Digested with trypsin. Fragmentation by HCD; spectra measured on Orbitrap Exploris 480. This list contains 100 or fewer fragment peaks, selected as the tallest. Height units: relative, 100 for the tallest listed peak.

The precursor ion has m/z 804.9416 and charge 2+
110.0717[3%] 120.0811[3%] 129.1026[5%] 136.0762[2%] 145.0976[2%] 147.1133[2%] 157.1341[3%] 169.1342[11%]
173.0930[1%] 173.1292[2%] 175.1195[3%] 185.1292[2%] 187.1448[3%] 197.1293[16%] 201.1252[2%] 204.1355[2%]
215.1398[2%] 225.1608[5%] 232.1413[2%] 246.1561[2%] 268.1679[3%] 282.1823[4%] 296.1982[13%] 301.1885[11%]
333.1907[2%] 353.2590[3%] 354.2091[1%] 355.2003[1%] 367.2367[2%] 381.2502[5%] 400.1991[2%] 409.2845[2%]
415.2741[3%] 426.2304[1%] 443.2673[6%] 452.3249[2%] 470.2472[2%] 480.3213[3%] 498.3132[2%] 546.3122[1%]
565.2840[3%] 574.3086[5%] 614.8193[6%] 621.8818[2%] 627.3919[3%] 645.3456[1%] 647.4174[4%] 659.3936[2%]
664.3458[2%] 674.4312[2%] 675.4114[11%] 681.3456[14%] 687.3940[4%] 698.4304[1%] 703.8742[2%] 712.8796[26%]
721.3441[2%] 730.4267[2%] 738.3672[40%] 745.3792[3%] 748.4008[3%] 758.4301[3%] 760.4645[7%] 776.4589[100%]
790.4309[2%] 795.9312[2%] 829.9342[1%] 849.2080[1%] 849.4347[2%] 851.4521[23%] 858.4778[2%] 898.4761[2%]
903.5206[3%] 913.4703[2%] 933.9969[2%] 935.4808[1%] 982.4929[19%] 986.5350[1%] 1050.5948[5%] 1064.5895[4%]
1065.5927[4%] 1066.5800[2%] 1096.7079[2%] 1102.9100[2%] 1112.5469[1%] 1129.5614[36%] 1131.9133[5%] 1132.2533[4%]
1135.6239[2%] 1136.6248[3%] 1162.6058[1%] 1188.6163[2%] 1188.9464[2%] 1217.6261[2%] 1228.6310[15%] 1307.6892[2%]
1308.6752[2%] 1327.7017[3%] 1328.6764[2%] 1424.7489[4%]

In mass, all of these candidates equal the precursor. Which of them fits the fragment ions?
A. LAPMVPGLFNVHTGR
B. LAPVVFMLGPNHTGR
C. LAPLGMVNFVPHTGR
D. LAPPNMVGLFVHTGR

B fits best.

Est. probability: 99%
Assigned peaks:
y(7) 738.37
y(10) 1129.56
y(13) 2+ 712.88
y(8) 851.45
y(9) 982.49
int(PV) 197.13
y(11) 1228.63
y(6) 681.35
int(PVV) 296.20
int(PV-CO) 169.13
y(11) 2+ 614.82
int(PVVF) 443.27
int(PVVFM) 574.31
b(4) 381.25
b(3) 282.18
int(PVVFML) 687.39
y(13) 1424.75
y(1) 175.12
b(5) 480.32
imm(H) 110.07
y(12) 1327.70
int(APV) 268.17
y(14) 2+ 748.40
b(6) 627.39
a(2) 157.13
b(7) 758.43
imm(F) 120.08
y(10) 2+ 565.28
a(4) 353.26
b(2) 185.13
int(APVV) 367.24
y(3) 333.19
y(4) 470.25
a(5) 452.32
y(7)-NH3 721.34
y(13)-H2O 2+ 703.87
y(2) 232.14
prec-H2O 2+ 795.93
y(8) 2+ 426.23